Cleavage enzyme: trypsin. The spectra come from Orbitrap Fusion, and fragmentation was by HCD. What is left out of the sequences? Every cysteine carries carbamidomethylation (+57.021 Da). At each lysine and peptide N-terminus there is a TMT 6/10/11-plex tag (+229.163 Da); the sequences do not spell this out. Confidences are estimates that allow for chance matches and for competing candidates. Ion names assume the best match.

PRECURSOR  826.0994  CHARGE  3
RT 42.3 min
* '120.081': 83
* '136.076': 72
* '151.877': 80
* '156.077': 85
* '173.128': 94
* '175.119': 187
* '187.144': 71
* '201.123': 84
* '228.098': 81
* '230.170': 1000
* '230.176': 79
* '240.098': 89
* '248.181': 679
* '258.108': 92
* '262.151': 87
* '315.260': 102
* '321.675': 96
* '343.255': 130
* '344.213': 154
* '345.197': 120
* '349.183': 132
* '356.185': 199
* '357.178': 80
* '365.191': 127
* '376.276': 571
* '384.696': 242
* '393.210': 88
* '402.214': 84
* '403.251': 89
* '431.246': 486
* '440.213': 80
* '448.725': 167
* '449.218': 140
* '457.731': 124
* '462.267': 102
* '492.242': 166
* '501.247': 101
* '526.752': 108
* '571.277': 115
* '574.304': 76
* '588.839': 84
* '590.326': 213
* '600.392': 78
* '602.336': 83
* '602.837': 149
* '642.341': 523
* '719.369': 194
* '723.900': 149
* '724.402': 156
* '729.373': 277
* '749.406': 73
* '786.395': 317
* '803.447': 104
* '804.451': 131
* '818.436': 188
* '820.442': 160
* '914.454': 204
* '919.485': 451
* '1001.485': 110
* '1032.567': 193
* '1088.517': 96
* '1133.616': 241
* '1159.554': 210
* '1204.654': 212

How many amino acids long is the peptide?
22 residues long.

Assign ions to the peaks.
y1 +R 175.119; y2 +S 262.151; y3 +S 349.183; y4 +L 462.267; y5 +Q 590.326; y6 +E 719.369; y7 +V 818.436; y8 +T 919.485; y9 +L 1032.567; y10 +T 1133.616; y11 +A 1204.654; b1 +N 344.213; b2 +S 431.246; b4 +PN 642.341; b5 +S 729.373; b6 +G 786.395; b7 +Q 914.454; b8 +S 1001.485; b9 +S 1088.517; b10 +A 1159.554; a2 403.251; internal-TV-CO 173.128; internal-TV 201.123; internal-EQ-H2O 240.098; internal-EQ 258.108; internal-VEQ 357.178; cleaved tag 230.170

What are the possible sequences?
#1 NSPNSGQSSALATLTVEQLSSR (99%)

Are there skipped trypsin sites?
None present.

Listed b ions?
b1, b2, b4, b5, b6, b7, b8, b9 and b10.

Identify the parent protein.
Glucocorticoid-induced transcript 1 protein (Glcci1, A0A0G2JU60), residues 466 to 487.

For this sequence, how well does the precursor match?
The expected m/z is 826.0995, making the error -0.2 ppm.